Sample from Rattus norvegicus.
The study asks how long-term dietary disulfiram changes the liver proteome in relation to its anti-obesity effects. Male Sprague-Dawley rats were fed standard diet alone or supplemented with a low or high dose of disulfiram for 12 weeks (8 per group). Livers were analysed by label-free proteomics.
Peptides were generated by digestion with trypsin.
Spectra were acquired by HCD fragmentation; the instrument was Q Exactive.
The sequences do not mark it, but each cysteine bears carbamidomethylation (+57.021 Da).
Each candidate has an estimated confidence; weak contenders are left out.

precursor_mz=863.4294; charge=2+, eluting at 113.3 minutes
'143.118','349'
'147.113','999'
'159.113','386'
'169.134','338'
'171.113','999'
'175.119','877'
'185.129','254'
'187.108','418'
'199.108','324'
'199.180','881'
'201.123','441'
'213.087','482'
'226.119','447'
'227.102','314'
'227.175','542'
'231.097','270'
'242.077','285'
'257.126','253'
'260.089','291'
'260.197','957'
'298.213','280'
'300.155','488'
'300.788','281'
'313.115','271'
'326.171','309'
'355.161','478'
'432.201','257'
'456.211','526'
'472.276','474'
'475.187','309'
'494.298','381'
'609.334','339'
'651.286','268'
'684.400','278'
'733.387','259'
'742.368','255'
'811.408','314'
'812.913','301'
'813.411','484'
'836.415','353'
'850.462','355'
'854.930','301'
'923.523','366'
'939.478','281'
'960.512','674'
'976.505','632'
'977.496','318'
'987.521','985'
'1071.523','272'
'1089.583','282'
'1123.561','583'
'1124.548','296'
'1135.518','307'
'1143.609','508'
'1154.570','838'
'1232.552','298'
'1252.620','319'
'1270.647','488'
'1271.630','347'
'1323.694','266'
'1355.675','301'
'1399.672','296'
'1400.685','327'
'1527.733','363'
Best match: TPQEFYHDTLSFLK [99%]
Modified residues: none; Monoisotopic mass: 1724.8410 Da; Error: +1.9 ppm; Bonds covered: 9 of 13; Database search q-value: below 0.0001; Taxon: Rattus norvegicus
Fragment ions: 147.11 y1 | 260.20 y2 | 494.30 y4 | 960.51 y8 | 1123.56 y9 | 1270.65 y10 | 1399.67 y11 | 1527.73 y12 | 812.91 y13²⁺ | 199.11 b2 | 456.21 b4 | 1232.55 b10 | 1252.62 y10-H2O | 651.29 b11-H2O²⁺ | 171.11 a2 | 854.93 prec-NH3²⁺ | 355.16 internal PQE | 813.41 y13²⁺ 13C | 1400.69 y11 13C